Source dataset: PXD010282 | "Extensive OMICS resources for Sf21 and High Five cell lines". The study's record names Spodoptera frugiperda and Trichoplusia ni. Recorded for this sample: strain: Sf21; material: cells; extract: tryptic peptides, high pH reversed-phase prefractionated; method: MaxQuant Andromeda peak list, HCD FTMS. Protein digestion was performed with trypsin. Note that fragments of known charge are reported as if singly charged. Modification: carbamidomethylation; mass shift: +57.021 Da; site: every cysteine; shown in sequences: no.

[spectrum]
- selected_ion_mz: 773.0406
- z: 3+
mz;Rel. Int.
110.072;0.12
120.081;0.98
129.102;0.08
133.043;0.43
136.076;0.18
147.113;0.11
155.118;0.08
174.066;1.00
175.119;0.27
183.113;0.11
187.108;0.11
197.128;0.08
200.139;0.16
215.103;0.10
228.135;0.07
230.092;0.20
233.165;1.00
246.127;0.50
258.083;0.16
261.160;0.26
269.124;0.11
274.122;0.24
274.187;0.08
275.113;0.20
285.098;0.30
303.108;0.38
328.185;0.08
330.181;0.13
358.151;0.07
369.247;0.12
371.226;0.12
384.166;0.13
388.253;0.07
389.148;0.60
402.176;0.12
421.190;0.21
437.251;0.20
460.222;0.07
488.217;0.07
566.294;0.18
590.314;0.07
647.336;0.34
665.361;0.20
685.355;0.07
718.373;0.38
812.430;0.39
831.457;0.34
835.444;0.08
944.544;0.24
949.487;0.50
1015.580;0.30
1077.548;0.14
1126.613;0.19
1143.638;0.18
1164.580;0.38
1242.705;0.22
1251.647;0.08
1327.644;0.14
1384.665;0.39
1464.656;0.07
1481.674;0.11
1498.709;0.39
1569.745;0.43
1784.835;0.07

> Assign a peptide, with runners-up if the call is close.
FICLDVANGYSQHFVEYVR - very strong, 99%

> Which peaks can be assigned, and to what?
233.165 (a2) | 120.081 (F immonium) | 389.148 (int CLD) | 949.487 (y7) | 246.127 (int IC-CO) | 1569.745 (y13) | 133.043 (C(cam) immonium) | 1498.709 (y12) | 812.430 (y6) | 1384.665 (y11) | 1164.580 (y9) | 175.119 (y1) | 261.160 (b2) | 274.122 (int IC) | 421.190 (b3) | 665.361 (y5) | 437.251 (y3) | 136.076 (Y immonium) | 566.294 (y4) | 1077.548 (y8) | 1327.644 (y10) | 110.072 (H immonium) | 187.108 (int DV-CO) | 1481.674 (y12-NH3) | 215.103 (int DV) | 328.185 (int LDV) | 274.187 (y2) | 488.217 (int CLDV)

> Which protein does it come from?
GMP reductase (LOC118277337, A0A9R0DRH2, Spodoptera frugiperda), residues 125 to 143 (not unique: other genes encoding it, 3).

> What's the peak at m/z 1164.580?
m/z 1164.580, ion y9, the last 9 residues (SQHFVEYVR), charge 1+.

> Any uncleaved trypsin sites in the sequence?
No site was missed.